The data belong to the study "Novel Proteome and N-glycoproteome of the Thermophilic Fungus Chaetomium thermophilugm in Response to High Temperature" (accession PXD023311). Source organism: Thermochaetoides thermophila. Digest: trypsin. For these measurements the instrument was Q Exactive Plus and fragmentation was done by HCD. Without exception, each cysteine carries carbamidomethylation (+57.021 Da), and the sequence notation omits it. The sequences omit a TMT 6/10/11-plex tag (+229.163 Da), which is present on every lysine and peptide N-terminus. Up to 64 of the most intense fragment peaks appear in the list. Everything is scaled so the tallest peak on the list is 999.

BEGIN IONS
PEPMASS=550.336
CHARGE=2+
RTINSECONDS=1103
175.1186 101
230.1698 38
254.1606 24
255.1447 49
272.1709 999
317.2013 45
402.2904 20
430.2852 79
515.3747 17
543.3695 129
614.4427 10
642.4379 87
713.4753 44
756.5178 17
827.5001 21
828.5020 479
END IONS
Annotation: 175.1186: y1 | 230.1698: cleaved tag | 254.1606: y2-18 | 255.1447: y2-17 | 272.1709: y2 | 317.2013: b1 | 402.2904: a2 | 430.2852: b2 | 515.3747: a3 | 543.3695: b3 | 614.4427: a4 | 642.4379: b4 | 713.4753: b5 | 828.5020: b6
Call: SLLVADPR, probability 99%
Chemical formula: C46[13C]4H87N12[15N]O14 | Bond coverage: 7 of 7 | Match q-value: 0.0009 | Protein's organism: Chaetomium thermophilum | Residues whose order the peaks leave open: none